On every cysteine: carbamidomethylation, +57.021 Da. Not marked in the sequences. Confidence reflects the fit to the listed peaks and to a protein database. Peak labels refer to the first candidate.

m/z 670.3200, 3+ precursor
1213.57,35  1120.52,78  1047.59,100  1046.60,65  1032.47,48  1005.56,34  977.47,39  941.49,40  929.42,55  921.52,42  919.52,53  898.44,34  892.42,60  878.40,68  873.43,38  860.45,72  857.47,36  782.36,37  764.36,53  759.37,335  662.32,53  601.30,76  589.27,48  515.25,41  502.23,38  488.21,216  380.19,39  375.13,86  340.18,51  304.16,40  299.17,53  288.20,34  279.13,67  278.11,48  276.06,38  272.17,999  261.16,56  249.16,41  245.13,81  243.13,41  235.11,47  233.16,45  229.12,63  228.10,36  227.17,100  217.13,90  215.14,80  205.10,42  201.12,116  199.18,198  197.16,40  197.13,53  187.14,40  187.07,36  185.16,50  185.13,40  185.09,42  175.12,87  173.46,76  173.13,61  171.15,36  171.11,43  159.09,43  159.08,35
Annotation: y1+ +R = 175.12 | y2+ +P = 272.17 | y5+ +AGD = 515.25 | y6+ +F = 662.32 | y7+ +P = 759.37 | y7++ = 380.19 | y10+ +DGT = 1032.47 | b2+ +LI = 227.17 | b4+ +CD = 502.23 | b5+ +V = 601.30 | b6+ +Y = 764.36 | b7+ +N = 878.40 | b8+ +V = 977.47 | a2+ = 199.18 | int(GT) = 159.08 | int(PF-CO) = 217.13 | int(PF) = 245.13 | int(CD) = 276.06 | int(YN) = 278.11 | int(CDV) = 375.13 | int(ICDV) = 488.21
Peptide call: LICDVYNVDGTPFAGDPR
Assignment confidence: confident, 99%
PTMs: only the fixed ones; Chemical formula: C88H133N23O29S; Calculated monoisotopic mass: 2007.9360 Da; Mass error: +1.1 ppm; Cleavages seen: 11 of 17

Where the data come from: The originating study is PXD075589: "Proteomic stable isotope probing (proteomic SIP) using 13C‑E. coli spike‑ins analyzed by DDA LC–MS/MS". The protease here was trypsin. MS2 spectra: HCD, acquired on Orbitrap Fusion.